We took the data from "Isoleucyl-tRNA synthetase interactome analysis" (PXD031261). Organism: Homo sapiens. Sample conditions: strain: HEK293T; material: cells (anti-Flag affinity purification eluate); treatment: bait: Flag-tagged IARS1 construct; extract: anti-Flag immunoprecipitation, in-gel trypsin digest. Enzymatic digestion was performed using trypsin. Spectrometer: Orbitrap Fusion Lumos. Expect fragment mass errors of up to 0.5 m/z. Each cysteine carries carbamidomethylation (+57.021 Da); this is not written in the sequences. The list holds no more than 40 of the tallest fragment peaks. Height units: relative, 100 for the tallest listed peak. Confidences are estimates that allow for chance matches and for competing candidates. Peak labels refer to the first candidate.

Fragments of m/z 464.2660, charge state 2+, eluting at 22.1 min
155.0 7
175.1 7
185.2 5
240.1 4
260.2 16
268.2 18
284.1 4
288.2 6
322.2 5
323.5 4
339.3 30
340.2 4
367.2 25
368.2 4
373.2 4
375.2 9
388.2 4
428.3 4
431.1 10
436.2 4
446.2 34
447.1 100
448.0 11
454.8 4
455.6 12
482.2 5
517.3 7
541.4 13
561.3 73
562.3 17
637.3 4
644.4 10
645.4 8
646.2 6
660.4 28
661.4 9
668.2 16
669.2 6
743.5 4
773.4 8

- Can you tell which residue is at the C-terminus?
  It is lysine (K).

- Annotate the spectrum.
  y2 (260.2), y3 (375.2), y4 (446.2), y5 (561.3), b3 (367.2), b4 (482.2), b6 (668.2), y4-H2O (428.3), a3 (339.3), b3 isotope (368.2), y5 isotope (562.3), b6 isotope (669.2)

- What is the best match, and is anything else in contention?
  {"PRIDADLK": "good"}

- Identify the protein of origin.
  GMP reductase 1 (GMPR, P36959), residues 2 to 9.

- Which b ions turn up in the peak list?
  b3, b4 and b6.

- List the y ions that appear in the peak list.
  y2, y3, y4 and y5.

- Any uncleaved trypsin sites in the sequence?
  1 altogether: after R2.